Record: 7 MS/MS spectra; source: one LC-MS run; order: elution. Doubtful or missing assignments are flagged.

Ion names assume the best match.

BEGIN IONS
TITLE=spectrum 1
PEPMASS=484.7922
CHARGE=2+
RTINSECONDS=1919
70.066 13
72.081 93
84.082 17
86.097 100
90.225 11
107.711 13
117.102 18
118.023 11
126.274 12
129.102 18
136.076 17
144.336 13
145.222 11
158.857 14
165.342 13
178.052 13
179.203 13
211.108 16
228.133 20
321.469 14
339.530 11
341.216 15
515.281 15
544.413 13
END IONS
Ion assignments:
y5: 515.281
b2 +VQ: 228.133
b3 +L: 341.216
y1-H2O: 129.102
b2-NH3: 211.108
imm. P: 70.066
imm. V: 72.081
imm. K-NH3: 84.082
imm. L/I: 86.097
Call: VQLLPSSPK
P(correct): 0.50
Competing matches: something unlisted 0.50

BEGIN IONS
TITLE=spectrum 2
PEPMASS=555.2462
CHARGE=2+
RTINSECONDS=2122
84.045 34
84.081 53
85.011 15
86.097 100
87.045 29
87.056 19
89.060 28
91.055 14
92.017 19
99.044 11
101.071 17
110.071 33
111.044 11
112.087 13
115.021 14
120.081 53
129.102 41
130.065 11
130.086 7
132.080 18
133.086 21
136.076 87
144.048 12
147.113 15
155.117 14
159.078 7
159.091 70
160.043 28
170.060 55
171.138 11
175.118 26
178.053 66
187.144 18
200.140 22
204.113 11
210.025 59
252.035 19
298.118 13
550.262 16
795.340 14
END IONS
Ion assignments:
y1 +R: 175.118
y4 +PYD: 550.262
y6 +MN: 795.340
b2-NH3: 298.118
imm. Q-NH3: 84.045
imm. N: 87.056
imm. Q: 101.071
imm. R-NH3: 112.087
imm. Y: 136.076
imm. W: 159.091
Call: WQMNPYDR
P(correct): 0.65
Competing matches: something unlisted 0.35

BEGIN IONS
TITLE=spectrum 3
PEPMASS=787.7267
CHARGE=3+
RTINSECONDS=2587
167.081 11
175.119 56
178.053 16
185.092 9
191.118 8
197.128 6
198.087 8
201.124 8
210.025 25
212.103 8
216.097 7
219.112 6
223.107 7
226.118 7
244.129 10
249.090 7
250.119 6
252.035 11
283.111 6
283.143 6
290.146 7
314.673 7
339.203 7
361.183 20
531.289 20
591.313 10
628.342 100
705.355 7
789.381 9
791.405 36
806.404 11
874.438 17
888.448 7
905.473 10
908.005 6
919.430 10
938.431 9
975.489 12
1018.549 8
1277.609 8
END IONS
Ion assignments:
y1 +R: 175.119
y3 +GE: 361.183
y6 +GPI: 628.342
y6++: 314.673
b3-H2O: 283.143
b5-H2O++: 219.112
Call: GDKGPRGYGLVGFEGDQGPIGER
P(correct): 0.40
Competing matches: something unlisted 0.60

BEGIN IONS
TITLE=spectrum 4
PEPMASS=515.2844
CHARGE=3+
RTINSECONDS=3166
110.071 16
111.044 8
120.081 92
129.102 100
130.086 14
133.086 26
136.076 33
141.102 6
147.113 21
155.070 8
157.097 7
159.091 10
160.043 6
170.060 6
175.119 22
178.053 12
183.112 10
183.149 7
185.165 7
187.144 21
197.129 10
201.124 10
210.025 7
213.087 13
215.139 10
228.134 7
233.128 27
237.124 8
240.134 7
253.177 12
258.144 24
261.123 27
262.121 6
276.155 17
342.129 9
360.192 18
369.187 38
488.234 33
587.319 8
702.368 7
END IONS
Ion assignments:
y1 +K: 147.113
y2 +E: 276.155
y4 +PD: 488.234
y6 +TL: 702.368
b2 +GV: 157.097
y1-NH3: 130.086
y2-H2O: 258.144
a2: 129.102
PDE internal: 342.129
VPY internal: 360.192
PYVIN internal: 587.319
imm. Y: 136.076
Call: GVPYVINVTLPDEK
P(correct): 0.90
Competing matches: none

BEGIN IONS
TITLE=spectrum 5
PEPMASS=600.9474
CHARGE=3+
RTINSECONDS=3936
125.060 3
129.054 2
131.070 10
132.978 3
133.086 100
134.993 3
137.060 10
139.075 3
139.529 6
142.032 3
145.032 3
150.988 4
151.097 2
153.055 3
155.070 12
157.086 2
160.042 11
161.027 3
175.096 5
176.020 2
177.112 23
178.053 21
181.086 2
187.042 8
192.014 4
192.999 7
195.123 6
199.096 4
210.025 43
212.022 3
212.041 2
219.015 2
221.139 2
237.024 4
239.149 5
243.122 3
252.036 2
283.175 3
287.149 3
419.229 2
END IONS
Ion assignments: -
Call: unidentified

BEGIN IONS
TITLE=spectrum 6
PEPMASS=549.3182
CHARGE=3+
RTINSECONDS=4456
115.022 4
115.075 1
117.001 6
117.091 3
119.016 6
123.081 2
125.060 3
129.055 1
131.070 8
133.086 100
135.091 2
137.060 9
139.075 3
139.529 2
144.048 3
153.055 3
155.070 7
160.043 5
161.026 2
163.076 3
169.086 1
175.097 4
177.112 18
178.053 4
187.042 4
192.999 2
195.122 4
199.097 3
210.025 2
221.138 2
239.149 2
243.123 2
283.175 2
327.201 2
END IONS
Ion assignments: -
Call: unassigned

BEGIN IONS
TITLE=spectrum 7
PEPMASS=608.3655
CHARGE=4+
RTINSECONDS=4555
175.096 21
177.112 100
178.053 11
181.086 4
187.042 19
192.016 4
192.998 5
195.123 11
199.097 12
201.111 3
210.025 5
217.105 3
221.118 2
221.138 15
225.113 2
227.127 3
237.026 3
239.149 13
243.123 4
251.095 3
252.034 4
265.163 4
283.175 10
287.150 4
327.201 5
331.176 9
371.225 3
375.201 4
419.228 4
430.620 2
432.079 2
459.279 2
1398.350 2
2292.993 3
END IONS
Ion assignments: -
Call: not identified

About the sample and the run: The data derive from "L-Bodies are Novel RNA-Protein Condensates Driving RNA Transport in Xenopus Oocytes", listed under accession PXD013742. The specimen is from Xenopus laevis. Formaldehyde cross-linked oocyte lysate, Sephacryl S400 size-exclusion, immunoprecipitation of void fractions, tryptic digestion, C18 Sep-Pak desalting; 90 min reversed-phase C18 gradient on Agilent 1200 HPLC with Q Exactive Plus. Recorded for this sample: material: oocyte lysate, cross-linked, size-exclusion void-volume fractions; time: stage II oocyte. Digestion: trypsin.